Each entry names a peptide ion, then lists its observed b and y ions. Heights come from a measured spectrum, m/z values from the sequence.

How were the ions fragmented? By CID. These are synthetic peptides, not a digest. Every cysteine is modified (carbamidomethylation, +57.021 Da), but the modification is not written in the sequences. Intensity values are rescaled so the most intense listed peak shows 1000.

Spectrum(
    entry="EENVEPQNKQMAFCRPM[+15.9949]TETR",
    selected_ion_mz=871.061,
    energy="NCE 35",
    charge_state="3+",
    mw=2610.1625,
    x=[1005.969, 1070.490, 1168.509, 853.369, 708.315, 276.167, 836.392, 1177.046, 772.344, 1120.024, 601.246, 893.413, 472.204, 373.135, 607.276, 750.345, 773.354, 931.420, 957.443, 1103.988, 533.742],
    relInt=[1000, 316, 224, 194, 112, 61, 61, 61, 51, 51, 41, 41, 31, 20, 20, 20, 20, 20, 20, 20, 10],
    label=["y16²⁺", "y17²⁺", "b19²⁺", "b14²⁺", "y11²⁺", "y2", "y13²⁺", "y19²⁺", "y12²⁺", "y18²⁺", "b5", "y14²⁺", "b4", "b3", "y9²⁺", "y6", "b13²⁺", "b15²⁺", "y15²⁺", "b18²⁺", "y8²⁺"]
)

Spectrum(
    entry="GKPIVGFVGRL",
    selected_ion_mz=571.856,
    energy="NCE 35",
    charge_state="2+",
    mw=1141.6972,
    x=[479.298, 957.588, 648.383, 747.451, 495.329, 186.124, 506.309, 591.361, 444.293, 860.535, 345.224, 798.487, 396.261, 552.350, 699.419, 543.345],
    relInt=[1000, 800, 410, 360, 120, 90, 90, 80, 60, 60, 50, 40, 30, 30, 30, 20],
    label=["y9²⁺", "y9", "y6", "y7", "b5", "b2", "b10²⁺", "y5", "y4", "y8", "y3", "b8", "b4", "b6", "b7", "y10²⁺"]
)

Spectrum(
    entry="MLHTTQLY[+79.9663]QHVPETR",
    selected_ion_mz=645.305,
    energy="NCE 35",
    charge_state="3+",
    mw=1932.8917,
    x=[502.262, 776.861, 829.873, 667.292, 601.330, 276.167, 716.826, 845.391, 726.338, 611.784, 382.191, 356.676, 738.389, 555.242, 866.448, 483.238, 584.286, 901.933, 598.762, 825.429, 369.698, 433.728, 712.345, 765.352, 242.123, 245.132, 534.733, 675.814, 880.397, 1196.517, 251.635, 413.218, 1068.458, 1109.478, 1222.562],
    relInt=[1000, 633, 494, 392, 380, 342, 329, 291, 253, 165, 152, 139, 127, 114, 89, 76, 76, 76, 63, 63, 51, 51, 51, 51, 38, 38, 38, 38, 38, 38, 25, 25, 25, 25, 13],
    label=["y4", "y12²⁺", "b13²⁺", "b10²⁺", "y5", "y2", "b11²⁺", "y13²⁺", "y11²⁺", "y9²⁺", "b3", "b6²⁺", "y6", "y8²⁺", "y7", "b4", "b5", "y14²⁺", "b9²⁺", "b7", "y6²⁺", "y7²⁺", "b6", "b12²⁺", "b4²⁺", "b2", "b8²⁺", "y10²⁺", "b14²⁺", "b9", "y4²⁺", "b7²⁺", "b8", "y8", "y9"]
)

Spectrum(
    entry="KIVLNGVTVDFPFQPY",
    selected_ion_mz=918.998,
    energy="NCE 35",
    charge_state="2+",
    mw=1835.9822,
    x=[1558.863, 1186.683, 651.314, 828.461, 724.472, 279.134, 798.382, 1039.615, 1113.525, 779.935, 924.588, 825.519, 1430.804, 625.403, 1012.477, 1269.615, 454.339, 520.311, 568.382, 715.906, 407.193, 642.372, 1383.658, 1496.742, 341.255, 554.261, 593.845, 1212.594, 1283.736, 1595.810],
    relInt=[1000, 640, 470, 430, 290, 260, 250, 250, 200, 140, 130, 120, 120, 50, 50, 50, 40, 40, 40, 40, 30, 30, 30, 30, 20, 20, 20, 20, 20, 20],
    label=["b14", "b11", "y5", "b15²⁺", "b7", "y2", "y6", "b10", "y9", "b14²⁺", "b9", "b8", "b13", "b6", "y8", "y11", "b4", "b10²⁺", "b5", "b13²⁺", "y3", "b12²⁺", "y12", "y13", "b3", "y4", "b11²⁺", "y10", "b12", "y14"]
)

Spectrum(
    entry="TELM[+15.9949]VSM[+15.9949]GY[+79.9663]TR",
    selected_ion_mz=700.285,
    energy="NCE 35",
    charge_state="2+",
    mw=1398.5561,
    x=[585.240, 810.285, 909.354, 677.317, 491.217, 576.218, 590.285, 1056.389, 528.698, 723.253, 649.761, 344.182, 276.167, 519.196, 1124.404, 1169.473, 1225.452, 455.180, 824.353, 881.374, 231.098],
    relInt=[1000, 1000, 610, 430, 390, 300, 300, 240, 200, 190, 110, 100, 90, 90, 90, 70, 70, 60, 60, 60, 50],
    label=["y9²⁺", "y6", "y7", "b6", "b4", "y4", "b5", "y8", "y8²⁺", "y5", "y10²⁺", "b3", "y2", "y3", "b9", "y9", "b10", "y7²⁺", "b7", "b8", "b2"]
)

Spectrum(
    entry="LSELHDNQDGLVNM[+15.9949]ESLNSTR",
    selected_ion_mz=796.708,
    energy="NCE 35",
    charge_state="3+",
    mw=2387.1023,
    x=[1067.479, 847.394, 534.243, 477.242, 611.789, 677.358, 806.400, 1222.570, 1321.638, 668.830, 1013.463, 856.383, 590.326, 1052.464, 1166.547, 583.777, 956.441, 953.436, 363.199, 695.336, 661.323, 718.344, 1107.503, 899.899, 555.247, 937.437, 1109.486, 726.343, 580.309, 1056.979, 640.319, 904.908, 276.167, 790.373, 1138.016, 405.193, 443.250, 1029.979, 1435.681],
    relInt=[1000, 629, 526, 474, 392, 340, 340, 340, 309, 299, 289, 227, 217, 217, 217, 206, 186, 175, 165, 165, 155, 155, 155, 124, 93, 93, 93, 82, 72, 72, 52, 52, 41, 41, 41, 31, 31, 31, 10],
    label=["y9", "y15²⁺", "y9²⁺", "y4", "b11²⁺", "y6", "y7", "b11", "b12", "y12²⁺", "b18²⁺", "b15²⁺", "y5", "b9", "y10", "y10²⁺", "b17²⁺", "y8", "y3", "b6", "b12²⁺", "b13²⁺", "b20²⁺", "b16²⁺", "b10²⁺", "b8", "b10", "y13²⁺", "b5", "b19²⁺", "y11²⁺", "y16²⁺", "y2", "y14²⁺", "y20²⁺", "b7²⁺", "b4", "y18²⁺", "b13"]
)

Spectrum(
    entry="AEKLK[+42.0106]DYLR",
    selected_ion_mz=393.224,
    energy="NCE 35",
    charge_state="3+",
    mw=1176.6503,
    x=[489.293, 553.814, 566.293, 329.182, 306.689, 201.087, 364.203, 451.266, 288.203, 368.703, 175.119, 425.245, 283.650, 442.266, 502.277, 445.735, 612.372, 727.398],
    relInt=[1000, 410, 200, 150, 140, 120, 100, 100, 80, 50, 30, 30, 20, 20, 20, 10, 10, 10],
    label=["y7²⁺", "y8²⁺", "y4", "b3", "b5²⁺", "b2", "b6²⁺", "y3", "y2", "y5²⁺", "y1", "y6²⁺", "y4²⁺", "b4", "b8²⁺", "b7²⁺", "b5", "b6"]
)

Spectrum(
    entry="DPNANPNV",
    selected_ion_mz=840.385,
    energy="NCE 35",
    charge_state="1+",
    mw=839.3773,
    x=[512.210, 329.182, 443.225, 398.167, 723.306, 327.130, 609.263, 725.358, 628.305, 514.262],
    relInt=[1000, 180, 170, 110, 90, 40, 40, 40, 30, 20],
    label=["b5", "y3", "y4", "b4", "b7", "b3", "b6", "y7", "y6", "y5"]
)

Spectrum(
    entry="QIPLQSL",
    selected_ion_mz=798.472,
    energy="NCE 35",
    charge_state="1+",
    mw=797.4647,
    x=[557.329, 667.377, 339.203, 580.345, 347.193, 452.287],
    relInt=[1000, 160, 140, 80, 20, 20],
    label=["y5", "b6", "b3", "b5", "y3", "b4"]
)

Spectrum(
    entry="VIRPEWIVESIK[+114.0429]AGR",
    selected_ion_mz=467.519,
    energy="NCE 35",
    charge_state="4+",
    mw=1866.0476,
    x=[552.306, 487.275, 590.000, 447.763, 545.315, 303.178, 373.219, 781.436, 595.356, 543.817, 391.221, 185.134, 273.161, 561.819, 605.335, 497.298, 745.432, 329.703, 437.741, 362.880, 424.907, 636.857, 213.160, 232.140, 894.520, 369.261, 661.877, 298.182, 325.186, 522.300, 658.399, 500.272, 175.119, 564.986, 874.474, 249.149, 749.904, 782.946, 233.660, 993.588],
    relInt=[1000, 440, 440, 340, 290, 270, 210, 180, 170, 160, 150, 140, 140, 120, 120, 110, 110, 100, 100, 90, 90, 90, 80, 80, 80, 70, 70, 60, 60, 60, 60, 40, 30, 30, 30, 20, 20, 20, 10, 10],
    label=["y13³⁺", "y8²⁺", "y14³⁺", "b7²⁺", "y4", "y3", "y6²⁺", "b6", "b5", "y9²⁺", "b6²⁺", "b3²⁺", "y4²⁺", "b9²⁺", "b10²⁺", "b8²⁺", "y6", "y5²⁺", "y7²⁺", "y9³⁺", "y10³⁺", "y10²⁺", "b2", "y2", "b7", "b3", "b11²⁺", "b5²⁺", "y8³⁺", "b12³⁺", "y5", "y12³⁺", "y1", "b14³⁺", "y7", "y6³⁺", "y12²⁺", "b12²⁺", "b4²⁺", "b8"]
)

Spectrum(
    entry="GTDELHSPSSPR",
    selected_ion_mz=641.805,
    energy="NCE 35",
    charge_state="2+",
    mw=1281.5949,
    x=[543.289, 740.321, 630.321, 767.379, 653.289, 272.172, 359.204, 505.257, 880.464, 562.770, 1011.438, 403.146, 384.193, 516.230, 924.406, 446.236, 554.749, 613.294, 837.374, 440.735, 462.707, 506.223, 370.664, 1009.506],
    relInt=[1000, 680, 470, 420, 160, 120, 120, 90, 90, 80, 70, 60, 50, 50, 50, 30, 30, 30, 30, 20, 20, 20, 10, 10],
    label=["y5", "b7", "y6", "y7", "b6", "y2", "y3", "y9²⁺", "y8", "y10²⁺", "b10", "b4", "y7²⁺", "b5", "b9", "y4", "b11²⁺", "y11²⁺", "b8", "y8²⁺", "b9²⁺", "b10²⁺", "b7²⁺", "y9"]
)

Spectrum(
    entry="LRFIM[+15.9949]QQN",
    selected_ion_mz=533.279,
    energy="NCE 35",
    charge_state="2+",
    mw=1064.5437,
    x=[467.252, 677.380, 933.497, 796.366, 270.192, 805.439, 389.178, 417.261, 261.119, 403.223, 476.737, 649.297, 339.194],
    relInt=[1000, 590, 440, 380, 320, 290, 200, 130, 110, 90, 70, 30, 20],
    label=["b7²⁺", "b5", "b7", "y6", "b2", "b6", "y3", "b3", "y2", "b6²⁺", "y7²⁺", "y5", "b5²⁺"]
)

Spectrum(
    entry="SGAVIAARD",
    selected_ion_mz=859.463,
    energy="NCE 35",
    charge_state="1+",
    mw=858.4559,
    x=[726.426, 315.166, 570.325, 499.287, 428.250, 432.220, 545.304, 644.373, 715.410, 361.183, 772.431],
    relInt=[1000, 139, 139, 101, 76, 63, 63, 38, 38, 25, 25],
    label=["b8", "b4", "b7", "b6", "b5", "y4", "y5", "y6", "y7", "y3", "y8"]
)

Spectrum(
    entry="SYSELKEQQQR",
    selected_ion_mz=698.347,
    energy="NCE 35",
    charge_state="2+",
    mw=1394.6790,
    x=[688.337, 816.432, 573.299, 559.295, 929.516, 465.262, 431.236, 837.399, 1145.591, 467.177, 580.261, 654.831, 1058.559, 251.103, 408.720, 529.783, 303.178, 965.457, 1093.516, 1221.575, 338.135, 708.356],
    relInt=[1000, 1000, 590, 510, 470, 260, 220, 210, 170, 120, 110, 110, 100, 80, 80, 80, 70, 70, 60, 50, 40, 20],
    label=["y5", "y6", "y9²⁺", "y4", "y7", "y7²⁺", "y3", "b7", "y9", "b4", "b5", "y10²⁺", "y8", "b2", "y6²⁺", "y8²⁺", "y2", "b8", "b9", "b10", "b3", "b6"]
)